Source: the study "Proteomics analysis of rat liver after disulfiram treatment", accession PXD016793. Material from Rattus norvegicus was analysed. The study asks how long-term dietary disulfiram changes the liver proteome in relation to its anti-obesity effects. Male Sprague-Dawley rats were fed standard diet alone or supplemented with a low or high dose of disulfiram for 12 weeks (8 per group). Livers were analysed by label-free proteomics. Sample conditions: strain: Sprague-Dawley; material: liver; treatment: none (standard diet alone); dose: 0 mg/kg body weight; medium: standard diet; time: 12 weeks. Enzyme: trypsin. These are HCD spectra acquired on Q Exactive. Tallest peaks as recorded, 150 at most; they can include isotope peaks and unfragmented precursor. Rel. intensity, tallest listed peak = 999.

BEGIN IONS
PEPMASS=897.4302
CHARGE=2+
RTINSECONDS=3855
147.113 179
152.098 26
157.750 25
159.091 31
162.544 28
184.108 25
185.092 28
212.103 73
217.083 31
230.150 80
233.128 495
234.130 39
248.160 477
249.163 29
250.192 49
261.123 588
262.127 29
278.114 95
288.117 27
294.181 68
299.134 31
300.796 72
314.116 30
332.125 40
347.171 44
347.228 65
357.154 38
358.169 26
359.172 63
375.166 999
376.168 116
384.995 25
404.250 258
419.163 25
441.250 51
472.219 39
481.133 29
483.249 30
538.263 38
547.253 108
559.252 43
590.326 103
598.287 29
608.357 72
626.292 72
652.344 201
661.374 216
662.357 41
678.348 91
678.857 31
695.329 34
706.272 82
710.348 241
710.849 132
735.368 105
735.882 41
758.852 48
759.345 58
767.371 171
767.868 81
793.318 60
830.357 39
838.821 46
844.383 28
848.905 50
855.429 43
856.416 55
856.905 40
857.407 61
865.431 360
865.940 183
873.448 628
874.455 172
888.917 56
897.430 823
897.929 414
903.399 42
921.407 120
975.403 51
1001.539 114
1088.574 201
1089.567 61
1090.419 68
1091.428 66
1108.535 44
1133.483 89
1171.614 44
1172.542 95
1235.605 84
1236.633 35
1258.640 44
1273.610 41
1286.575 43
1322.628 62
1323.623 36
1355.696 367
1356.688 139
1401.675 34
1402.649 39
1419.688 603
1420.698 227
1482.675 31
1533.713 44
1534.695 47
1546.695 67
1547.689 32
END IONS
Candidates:
1. PYNPSM[+15.9949]SKPDAWGVTK, secure, 99%
PTMs: oxidation on M6 | Molecular formula: C80H120N20O25S | Monoisotopic mass: 1792.8454 Da | Error: +0.2 ppm | Share of listed intensity explained: 83% | Bonds covered: 14 of 15 | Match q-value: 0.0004 | Measured neutral mass: 1792.846 Da | Stretches of unproven order: P9-D10
Marked peaks: y1 (147.113), imm W (159.091), int. NP-CO (184.108), int. PS (185.092), int. NP (212.103), y2-H2O (230.150), a2 (233.128), a2 13C (234.130), y2 (248.160), y2 13C (249.163), b2 (261.123), b2 13C (262.127), int. YN (278.114), int. NPS (299.134), int. PSM[+15.9949]-H2O (314.116), int. PSM[+15.9949] (332.125), a3 (347.171), y3 (347.228), b3-H2O (357.154), b3 (375.166), b3 13C (376.168), y4 (404.250), b4 (472.219), int. PSM[+15.9949]SK (547.253), b5 (559.252), y5 (590.326), int. PDAWGV (626.292), y6 (661.374), y13-CH4SO^2 (678.348), y13^2 (710.348), y13^2 13C (710.849), y14-CH4SO^2 (735.368), y14-NH3^2 (758.852), y14^2 (767.371), y14^2 13C (767.868), b7 (793.318), y15^2 (848.905), y8-H2O (855.429), y8-NH3 (856.416), p-CH4SO^2 (865.431), p-CH4SO^2 13C (865.940), y8 (873.448), y8 13C (874.455), p-NH3^2 (888.917), p^2 (897.430), p^2 13C (897.929), b8-H2O (903.399), b8 (921.407), y9 (1001.539), y10 (1088.574), b10 (1133.483), y11-CH4SO (1171.614), y11 (1235.605), y12-CH4SO (1258.640), y12 (1322.628), y12 13C (1323.623), y13-CH4SO (1355.696), y13-H2O (1401.675), y13-NH3 (1402.649), y13 (1419.688), y13 13C (1420.698), b14 (1546.695), b14 13C (1547.689)